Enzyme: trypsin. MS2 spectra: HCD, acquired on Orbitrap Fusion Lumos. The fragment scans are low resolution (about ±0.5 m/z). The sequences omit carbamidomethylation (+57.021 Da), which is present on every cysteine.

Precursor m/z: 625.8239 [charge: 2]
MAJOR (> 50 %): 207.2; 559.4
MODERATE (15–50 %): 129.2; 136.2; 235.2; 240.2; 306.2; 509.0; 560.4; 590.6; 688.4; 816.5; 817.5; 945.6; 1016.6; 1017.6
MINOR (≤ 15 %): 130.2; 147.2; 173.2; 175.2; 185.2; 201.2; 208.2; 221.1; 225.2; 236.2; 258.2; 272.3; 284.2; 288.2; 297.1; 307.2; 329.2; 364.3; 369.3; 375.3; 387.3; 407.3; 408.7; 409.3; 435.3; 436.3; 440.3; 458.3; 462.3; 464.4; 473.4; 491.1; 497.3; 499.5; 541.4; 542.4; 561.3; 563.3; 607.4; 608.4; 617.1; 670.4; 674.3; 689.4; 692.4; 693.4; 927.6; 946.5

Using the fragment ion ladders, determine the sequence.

Precursor m/z 625.8239 at 2+ works out to 1249.633 Da neutral mass.

The y ladder begins at 19.018 (water plus a proton) and is read from the C-terminus:
y1 175.2: +156.2 = R
y3 375.3: +200.1 = tentatively A + E, or L/I + S, or T + V, order unknown
y4 462.3: +87.0 = S
y5 559.4: +97.1 = P
y6 688.4: +129.0 = E
y7 816.5: +128.1 = K/Q
y8 945.6: +129.1 = E
y9 1016.6: +71.0 = A
From: last y ion; to: whole peptide (MH+); difference: 234.0 = tentatively A + Y, or F + S, or H + P, or M(+15.99) + S, order unknown

b series, reading in from the N-terminus, initial value a proton (1.007):
b2 235.2: +234.2 = tentatively A + Y, or F + S, or H + P, or M(+15.99) + S, order unknown
b3 306.2: +71.0 = A
b4 435.3: +129.1 = E
b5 563.3: +128.0 = K/Q
b6 692.4: +129.1 = E

Sequence with mass gaps: [gap 234.2]AE(K/Q)EPS[gap 200.1]R.

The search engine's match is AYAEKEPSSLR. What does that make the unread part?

234.2: AY, 234.100 by calculation
200.1: SL, 200.116 by calculation
Calculated mass 1249.630 Da; observed 1249.633 Da.

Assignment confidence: 0.99
Peak assignments: 559.4 y5, 207.2 a2, 688.4 y6, 235.2 b2, 816.5 y7, 1016.6 y9, 945.6 y8, 560.4 y5 isotope, 509.0 y9^2+, 136.2 Y immonium, 306.2 b3, 590.6 y10^2+, 1017.6 y9 isotope, 817.5 y7 isotope, 689.4 y6 isotope, 175.2 y1, 692.4 b6, 408.7 y7^2+, 464.4 y8-H2O^2+, 435.3 b4, 670.4 y6-H2O, 542.4 y5-NH3, 674.3 b6-H2O, 375.3 y3, 462.3 y4, 407.3 a4, 563.3 b5, 693.4 b6 isotope, 927.6 y8-H2O, 541.4 y5-H2O, 436.3 b4 isotope